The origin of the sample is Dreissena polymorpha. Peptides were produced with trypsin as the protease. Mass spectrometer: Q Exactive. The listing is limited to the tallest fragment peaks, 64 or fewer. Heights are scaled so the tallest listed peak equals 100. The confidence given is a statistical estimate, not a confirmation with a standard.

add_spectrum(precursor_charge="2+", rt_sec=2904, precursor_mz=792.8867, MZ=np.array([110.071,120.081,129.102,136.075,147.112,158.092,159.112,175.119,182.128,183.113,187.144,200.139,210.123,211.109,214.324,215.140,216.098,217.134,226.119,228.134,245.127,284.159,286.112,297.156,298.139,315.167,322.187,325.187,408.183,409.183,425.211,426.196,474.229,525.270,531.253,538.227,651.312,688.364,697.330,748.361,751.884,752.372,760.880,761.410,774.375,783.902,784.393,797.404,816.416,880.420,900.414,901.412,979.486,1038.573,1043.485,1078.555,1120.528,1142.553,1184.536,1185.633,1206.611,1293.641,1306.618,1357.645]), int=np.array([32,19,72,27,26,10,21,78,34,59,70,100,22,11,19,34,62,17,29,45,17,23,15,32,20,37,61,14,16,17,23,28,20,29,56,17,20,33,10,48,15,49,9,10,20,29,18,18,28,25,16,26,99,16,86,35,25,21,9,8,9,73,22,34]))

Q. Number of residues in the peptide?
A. Residue count: 13.

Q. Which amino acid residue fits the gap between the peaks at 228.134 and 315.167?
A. With a residue mass of 87.032, serine (S) matches the gap of 87.033.

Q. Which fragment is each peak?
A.
175.12	y1
409.18	y3
538.23	y4
651.31	y5
880.42	y7
1043.49	y8
1142.55	y9
1357.65	y11
228.13	b2
315.17	b3
158.09	y1-NH3
245.13	y2-NH3
474.23	y4-CH4SO
688.36	y6-CH4SO
816.42	y7-CH4SO
979.49	y8-CH4SO
1078.56	y9-CH4SO
1206.61	y10-CH4SO
1293.64	y11-CH4SO
210.12	b2-H2O
211.11	b2-NH3
297.16	b3-H2O
298.14	b3-NH3
425.21	b4-H2O
426.20	b4-NH3
525.27	b5-NH3
200.14	a2
136.08	Imm-Y

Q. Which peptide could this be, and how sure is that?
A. QVSQVYQTIEM(+15.99)SR [99%]

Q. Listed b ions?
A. b2 and b3.